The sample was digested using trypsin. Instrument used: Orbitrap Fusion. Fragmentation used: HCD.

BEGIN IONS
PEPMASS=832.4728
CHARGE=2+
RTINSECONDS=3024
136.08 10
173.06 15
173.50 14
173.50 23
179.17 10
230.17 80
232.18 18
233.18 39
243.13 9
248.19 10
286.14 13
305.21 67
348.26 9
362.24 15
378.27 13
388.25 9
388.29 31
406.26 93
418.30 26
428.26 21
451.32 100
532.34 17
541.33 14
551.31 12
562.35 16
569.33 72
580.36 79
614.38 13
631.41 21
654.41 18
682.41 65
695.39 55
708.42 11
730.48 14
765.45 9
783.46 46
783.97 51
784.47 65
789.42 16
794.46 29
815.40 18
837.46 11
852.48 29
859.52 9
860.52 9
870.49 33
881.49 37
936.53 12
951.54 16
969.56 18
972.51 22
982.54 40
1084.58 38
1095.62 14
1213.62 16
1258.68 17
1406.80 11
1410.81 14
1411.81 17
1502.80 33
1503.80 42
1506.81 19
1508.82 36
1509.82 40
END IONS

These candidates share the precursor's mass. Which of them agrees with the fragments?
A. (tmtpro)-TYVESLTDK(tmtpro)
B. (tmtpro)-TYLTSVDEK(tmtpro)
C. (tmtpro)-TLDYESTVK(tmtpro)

B, peptide (tmtpro)-TYLTSVDEK(tmtpro). Count the b and y ions that match: 6 for A, 16 for B and 4 for C.

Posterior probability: 0.99
Identified fragments: 136.08: immonium Y | 305.21: cleaved tag | 378.27: a1 | 406.26: b1 | 451.32: y1 | 541.33: a2 | 551.31: b2-H2O | 562.35: y2-H2O | 569.33: b2 | 580.36: y2 | 654.41: a3 | 682.41: b3 | 695.39: y3 | 765.45: b4-H2O | 783.46: b4 | 794.46: y4 | 852.48: b5-H2O | 870.49: b5 | 881.49: y5 | 951.54: b6-H2O | 969.56: b6 | 982.54: y6 | 1084.58: b7 | 1095.62: y7 | 1213.62: b8 | 1258.68: y8